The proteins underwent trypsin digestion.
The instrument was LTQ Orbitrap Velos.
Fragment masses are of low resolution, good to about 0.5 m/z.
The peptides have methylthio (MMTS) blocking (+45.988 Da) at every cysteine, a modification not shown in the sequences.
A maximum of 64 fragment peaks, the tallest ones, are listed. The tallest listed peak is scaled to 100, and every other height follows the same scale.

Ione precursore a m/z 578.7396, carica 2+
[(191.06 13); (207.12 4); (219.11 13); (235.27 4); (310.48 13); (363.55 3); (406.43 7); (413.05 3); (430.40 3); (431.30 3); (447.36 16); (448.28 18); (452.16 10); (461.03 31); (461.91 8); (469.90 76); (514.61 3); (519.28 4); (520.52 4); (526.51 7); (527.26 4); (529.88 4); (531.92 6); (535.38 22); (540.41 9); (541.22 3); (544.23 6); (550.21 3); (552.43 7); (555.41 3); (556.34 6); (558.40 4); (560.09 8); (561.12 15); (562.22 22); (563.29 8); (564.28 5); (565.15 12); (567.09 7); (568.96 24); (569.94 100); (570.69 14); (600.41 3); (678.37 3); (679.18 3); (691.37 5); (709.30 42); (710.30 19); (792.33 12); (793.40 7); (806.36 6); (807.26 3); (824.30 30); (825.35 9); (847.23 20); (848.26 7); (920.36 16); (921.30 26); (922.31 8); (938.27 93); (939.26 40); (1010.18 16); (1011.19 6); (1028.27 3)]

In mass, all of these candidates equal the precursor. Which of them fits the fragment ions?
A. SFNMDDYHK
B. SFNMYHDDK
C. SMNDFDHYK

C, SMNDFDHYK. Matched b and y ions stand at 8 for A, 7 for B and 13 for C.

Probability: 0.99
Ions assigned: 447.36 is y3 | 562.22 is y4 | 709.30 is y5 | 824.30 is y6 | 938.27 is y7 | 469.90 is y7^2+ | 535.38 is y8^2+ | 219.11 is b2 | 448.28 is b4 | 847.23 is b7 | 1010.18 is b8 | 544.23 is y4-18 | 691.37 is y5-18 | 806.36 is y6-18 | 920.36 is y7-18 | 921.30 is y7-17 | 191.06 is a2 | 569.94 is prec-18^2+ | 563.29 is y4 isotope | 825.35 is y6 isotope | 848.26 is b7 isotope | 922.31 is y7-17 isotope | 939.26 is y7 isotope | 1011.19 is b8 isotope